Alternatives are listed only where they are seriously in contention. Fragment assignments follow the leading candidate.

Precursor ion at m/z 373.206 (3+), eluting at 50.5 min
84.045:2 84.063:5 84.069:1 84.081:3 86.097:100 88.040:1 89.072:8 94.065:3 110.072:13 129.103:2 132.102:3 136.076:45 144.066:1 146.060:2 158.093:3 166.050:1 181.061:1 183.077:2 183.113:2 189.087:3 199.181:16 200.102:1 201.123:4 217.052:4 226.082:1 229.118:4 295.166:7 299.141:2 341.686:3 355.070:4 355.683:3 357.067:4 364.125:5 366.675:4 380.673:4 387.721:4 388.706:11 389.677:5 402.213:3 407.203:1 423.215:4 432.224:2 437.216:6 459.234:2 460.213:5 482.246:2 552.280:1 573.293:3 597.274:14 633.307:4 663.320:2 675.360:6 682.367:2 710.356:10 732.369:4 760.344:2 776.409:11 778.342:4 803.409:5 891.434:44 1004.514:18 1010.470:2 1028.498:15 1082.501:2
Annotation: 132.102: y1 +L; 295.166: y2 +Y; 432.224: y3 +H; 675.360: y5 +SR; 776.409: y6 +T; 388.706: y6^2; 891.434: y7 +D; 1004.514: y8 +I; 437.216: y7-H2O^2; 199.181: a2; 189.087: int. TS; 201.123: int. ID-CO; 229.118: int. ID; 460.213: int. DTSR; 482.246: int. TSRH; 86.097: immonium L/I; 88.040: immonium D; 110.072: immonium H; 136.076: immonium Y
Likeliest peptide: LIDTSRHYL
How sure: more likely than not
Lower-ranked matches: LLDTSRHYL (less likely)
These differ only by I and L, which have the same mass.

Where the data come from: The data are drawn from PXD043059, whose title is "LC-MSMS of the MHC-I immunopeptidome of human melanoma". Sample from Homo sapiens. Experimental condition: extract: MHC class I immunoprecipitated peptides. The peptides went into the measurement without being digested by a protease. Which instrument? orbitrap.